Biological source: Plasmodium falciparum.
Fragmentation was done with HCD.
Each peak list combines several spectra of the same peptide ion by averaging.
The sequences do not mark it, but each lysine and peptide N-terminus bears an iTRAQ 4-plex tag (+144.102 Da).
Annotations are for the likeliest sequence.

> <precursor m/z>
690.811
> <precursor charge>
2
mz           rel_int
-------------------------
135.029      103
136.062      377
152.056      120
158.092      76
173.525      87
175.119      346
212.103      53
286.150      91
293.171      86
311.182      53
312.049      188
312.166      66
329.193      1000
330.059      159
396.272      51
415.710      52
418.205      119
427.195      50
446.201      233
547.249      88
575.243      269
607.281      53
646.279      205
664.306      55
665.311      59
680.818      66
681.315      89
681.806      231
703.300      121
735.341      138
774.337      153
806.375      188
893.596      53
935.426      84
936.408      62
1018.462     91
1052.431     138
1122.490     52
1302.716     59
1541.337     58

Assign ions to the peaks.
y1 +R = 175.119 | y3 +GP = 329.193 | y5 +YD = 607.281 | y7 +GA = 735.341 | y8 +A = 806.375 | y9 +E = 935.426 | b3 +DGE = 446.201 | b4 +E = 575.243 | b5 +A = 646.279 | b6 +G = 703.300 | b7 +A = 774.337 | b9 +YD = 1052.431 | y1-NH3 = 158.092 | y3-H2O = 311.182 | y3-NH3 = 312.166 | y4-NH3 = 427.195 | a3 = 418.205 | a4 = 547.249 | parent-H2O++ = 681.806

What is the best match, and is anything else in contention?
1. DGEEAGAYDGPR, high, 99%

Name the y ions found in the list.
y1, y3, y5, y7, y8 and y9.

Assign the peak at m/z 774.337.
The m/z 774.337 peak is b7, meaning the first 7 residues (DGEEAGA), charge 1+.

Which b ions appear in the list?
b3, b4, b5, b6, b7 and b9.